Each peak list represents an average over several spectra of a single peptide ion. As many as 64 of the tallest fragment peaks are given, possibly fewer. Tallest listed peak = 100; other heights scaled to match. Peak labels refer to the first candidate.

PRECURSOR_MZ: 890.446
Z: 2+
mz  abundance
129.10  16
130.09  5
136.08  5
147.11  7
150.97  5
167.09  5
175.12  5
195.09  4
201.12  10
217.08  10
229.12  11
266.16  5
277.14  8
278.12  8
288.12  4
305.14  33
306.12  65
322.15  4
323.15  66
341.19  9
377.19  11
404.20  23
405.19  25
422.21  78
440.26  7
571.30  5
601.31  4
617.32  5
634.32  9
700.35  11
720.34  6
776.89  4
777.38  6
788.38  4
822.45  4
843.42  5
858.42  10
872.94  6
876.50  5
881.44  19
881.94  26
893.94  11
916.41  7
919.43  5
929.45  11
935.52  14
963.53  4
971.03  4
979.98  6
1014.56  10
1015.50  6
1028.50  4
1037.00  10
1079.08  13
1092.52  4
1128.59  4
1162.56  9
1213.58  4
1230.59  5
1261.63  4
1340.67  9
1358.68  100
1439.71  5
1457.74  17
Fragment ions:
ion	m/z
y1 +K	147.11
y3 +GH	341.19
y4 +V	440.26
y5 +M	571.30
y6 +E	700.35
y8 +TD	916.41
y9 +V	1015.50
y10 +F	1162.56
y11 +V	1261.63
y12 +P	1358.68
y13 +V	1457.74
b2 +QH(cam)	323.15
b3 +V	422.21
b12	1439.71
y1-H2O	129.10
y1-NH3	130.09
y2-H2O	266.16
b2-H2O	305.14
b2-NH3	306.12
b3-H2O	404.20
b3-NH3	405.19
b5-NH3	601.31
prec-H2O^2	881.44
prec-NH3^2	881.94
internal GH-CO	167.09
internal GH	195.09
internal VT	201.12
internal TD	217.08
Proposed sequence: QH(cam)VPVFVTDEMVGHK
Estimated confidence: fairly high
Modifications: carbamidomethylation on H2
Molecular formula: C79H122N22O23S
Backbone bonds with an ion: 11 of 14
Source protein: Small ribosomal subunit protein uS19 (rpsS, P0A7U3)
Location: 56-70
Taxon: Escherichia coli
Order not shown by the fragments: Q1-H2, T8-D9, G13-H14

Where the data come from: This one is from Escherichia coli. These are HCD spectra.